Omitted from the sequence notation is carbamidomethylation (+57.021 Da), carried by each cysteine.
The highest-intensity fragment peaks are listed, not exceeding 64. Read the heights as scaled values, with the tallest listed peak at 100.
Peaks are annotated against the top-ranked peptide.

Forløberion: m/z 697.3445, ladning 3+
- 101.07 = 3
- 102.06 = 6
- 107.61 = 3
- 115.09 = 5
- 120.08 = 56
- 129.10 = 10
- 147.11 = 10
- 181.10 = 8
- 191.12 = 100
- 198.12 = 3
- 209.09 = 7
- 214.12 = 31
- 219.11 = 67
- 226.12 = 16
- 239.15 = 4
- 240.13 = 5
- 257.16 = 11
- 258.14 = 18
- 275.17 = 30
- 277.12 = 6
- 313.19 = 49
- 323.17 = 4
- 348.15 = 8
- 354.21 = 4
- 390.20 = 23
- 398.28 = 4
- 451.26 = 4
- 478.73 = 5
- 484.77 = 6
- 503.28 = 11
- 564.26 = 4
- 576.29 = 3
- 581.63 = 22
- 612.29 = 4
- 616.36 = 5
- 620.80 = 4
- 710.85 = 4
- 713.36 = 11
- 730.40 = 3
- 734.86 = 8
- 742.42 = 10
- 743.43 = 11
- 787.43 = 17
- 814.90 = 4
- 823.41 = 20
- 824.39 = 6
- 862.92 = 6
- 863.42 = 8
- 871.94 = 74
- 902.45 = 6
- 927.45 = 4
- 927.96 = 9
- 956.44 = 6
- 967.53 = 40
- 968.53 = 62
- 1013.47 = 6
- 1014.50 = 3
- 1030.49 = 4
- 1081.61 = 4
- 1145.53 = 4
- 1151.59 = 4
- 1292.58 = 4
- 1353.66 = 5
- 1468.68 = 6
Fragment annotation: 191.12 -> a(2); 871.94 -> y(15)²⁺; 219.11 -> b(2); 120.08 -> immonium F; 275.17 -> y(2); 390.20 -> y(3); 581.63 -> y(15)³⁺; 823.41 -> y(14)²⁺; 258.14 -> y(2)-NH3; 787.43 -> y(7); 226.12 -> PQ internal; 503.28 -> y(4); 257.16 -> y(2)-H2O; 713.36 -> PPQKFD internal; 147.11 -> y(1); 129.10 -> y(1)-H2O; 927.96 -> y(16)-H2O²⁺+i; 863.42 -> y(15)-NH3²⁺; 348.15 -> b(3); 277.12 -> FE internal; 102.06 -> immonium E; 902.45 -> y(8); 616.36 -> y(5); 927.45 -> y(16)-H2O²⁺; 451.26 -> PPQK internal; 354.21 -> PQK internal; 814.90 -> y(14)-NH3²⁺; 710.85 -> y(12)²⁺; 323.17 -> PPQ internal; 101.07 -> immonium Q; 198.12 -> PQ-CO internal
Call: AFEPPQKFDQDGNLIDQK, probability 99%
Mods: none
Bonds covered: 11 of 17
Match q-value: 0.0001
From protein: NAD(P)H dehydrogenase (quinone) (Mp_5g24370, A0AAF6BLT0)
Position in protein: 253-270
Protein's organism: Marchantia polymorpha
Neutral mass: 2089.012 Da
Order not fixed by the main ion series: A1-F2, P5-Q6, K7-Q10, G12-N13

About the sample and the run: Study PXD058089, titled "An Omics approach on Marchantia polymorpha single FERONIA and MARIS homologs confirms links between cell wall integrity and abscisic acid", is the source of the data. Species sampled: Marchantia polymorpha. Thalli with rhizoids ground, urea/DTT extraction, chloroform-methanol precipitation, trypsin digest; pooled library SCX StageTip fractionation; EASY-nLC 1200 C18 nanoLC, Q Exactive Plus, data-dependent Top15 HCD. Sample conditions: run type: fraction series; material: thallus with rhizoids; pooled conditions: Tak-1, Tak-2, Mpfer-1, Mpmri-1; extract: strong cation exchange fractionation; fraction: SCX fraction 7. Digestion of the proteins employed trypsin. Spectra from Q Exactive Plus, fragmentation method HCD.